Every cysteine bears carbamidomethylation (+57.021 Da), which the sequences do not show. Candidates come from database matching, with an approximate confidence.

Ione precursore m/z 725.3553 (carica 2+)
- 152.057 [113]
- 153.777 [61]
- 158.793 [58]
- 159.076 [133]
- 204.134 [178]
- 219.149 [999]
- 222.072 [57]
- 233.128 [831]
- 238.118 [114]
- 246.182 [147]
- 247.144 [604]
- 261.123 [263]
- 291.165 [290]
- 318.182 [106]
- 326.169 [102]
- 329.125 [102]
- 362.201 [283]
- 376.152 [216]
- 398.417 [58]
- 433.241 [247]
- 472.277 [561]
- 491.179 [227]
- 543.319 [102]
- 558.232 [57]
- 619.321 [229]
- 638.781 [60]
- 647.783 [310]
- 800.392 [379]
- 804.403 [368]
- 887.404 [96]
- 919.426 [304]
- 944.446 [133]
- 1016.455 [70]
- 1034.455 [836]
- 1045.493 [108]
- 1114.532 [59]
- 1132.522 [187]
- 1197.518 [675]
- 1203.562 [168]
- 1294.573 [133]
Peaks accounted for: 246.182 y2+, 472.277 y4+, 543.319 y5+, 800.392 y7+, 944.446 y9+, 1045.493 y10+, 1132.522 y11+, 1203.562 y12+, 247.144 b2+, 318.182 b3+, 1114.532 y11-H2O+, 219.149 a2+, 326.169 int. PEV, 329.125 int. PCA
Match: FVASTGSPCAPEVK
Conf.: very strong, 99%
Close rivals: none
Modifications: only the fixed ones; Chemical formula: C63H100N16O21S; Monoisotopic mass: 1448.6970 Da; Intensity explained: 37%; Protein match: AMP-dependant long-chain-fatty-acid-CoA ligase (Rmet_3215, Q1LID9); Protein positions: 266-279; Taxon: Cupriavidus metallidurans

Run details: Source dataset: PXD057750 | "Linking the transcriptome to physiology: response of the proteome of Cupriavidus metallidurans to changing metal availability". Species sampled: Cupriavidus metallidurans CH34. Experimental condition: medium: Tris-buffered mineral salt medium with sodium gluconate. Enzyme used for proteolysis: trypsin. Instrument = Orbitrap Exploris 480; fragmentation = HCD.